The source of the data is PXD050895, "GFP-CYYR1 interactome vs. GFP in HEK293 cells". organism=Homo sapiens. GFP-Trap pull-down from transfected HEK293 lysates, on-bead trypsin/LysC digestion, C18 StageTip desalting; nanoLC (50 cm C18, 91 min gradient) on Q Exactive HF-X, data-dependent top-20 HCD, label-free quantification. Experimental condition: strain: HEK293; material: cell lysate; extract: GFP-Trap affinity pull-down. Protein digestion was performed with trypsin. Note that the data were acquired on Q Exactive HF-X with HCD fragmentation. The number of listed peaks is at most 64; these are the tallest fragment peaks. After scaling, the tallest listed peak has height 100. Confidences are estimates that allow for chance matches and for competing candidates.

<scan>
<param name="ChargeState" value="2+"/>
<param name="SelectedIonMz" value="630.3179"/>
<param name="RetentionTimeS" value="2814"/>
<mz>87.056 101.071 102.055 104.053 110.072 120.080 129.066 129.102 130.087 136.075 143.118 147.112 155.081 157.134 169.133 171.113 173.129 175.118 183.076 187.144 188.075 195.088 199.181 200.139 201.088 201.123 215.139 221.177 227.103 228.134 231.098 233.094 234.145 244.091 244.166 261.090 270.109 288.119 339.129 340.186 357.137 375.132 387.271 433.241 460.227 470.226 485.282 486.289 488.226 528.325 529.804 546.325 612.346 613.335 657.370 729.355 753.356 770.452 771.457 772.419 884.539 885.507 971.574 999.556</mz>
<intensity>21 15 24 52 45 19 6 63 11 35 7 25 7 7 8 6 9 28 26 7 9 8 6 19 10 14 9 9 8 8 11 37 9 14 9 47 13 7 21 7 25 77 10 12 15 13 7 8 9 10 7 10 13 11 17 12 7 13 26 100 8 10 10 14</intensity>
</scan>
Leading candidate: MENLPEINTAK
Probability correct: 0.99
Modifications: none | Formula: C53H90N14O19S | Precursor mass error: -1.2 ppm | Share of listed intensity explained: 50% | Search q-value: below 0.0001 | Source protein: Disks large-associated protein 5 (DLGAP5, Q15398) | Location: 290-300 | Measured neutral mass: 1258.621 Da | Order not fixed by the main ion series: M1-E2, P5-E6, N8-A10
Peak identities:
m/z 147.112: y1
m/z 433.241: y4
m/z 546.325: y5
m/z 772.419: y7
m/z 885.507: y8
m/z 999.556: y9
m/z 261.090: b2
m/z 375.132: b3
m/z 488.226: b4
m/z 129.102: y1-H2O
m/z 130.087: y1-NH3
m/z 200.139: y2-H2O
m/z 201.123: y2-NH3
m/z 657.370: y6-H2O
m/z 233.094: a2
m/z 340.186: int LPE
m/z 87.056: N immonium
m/z 102.055: E immonium
m/z 104.053: M immonium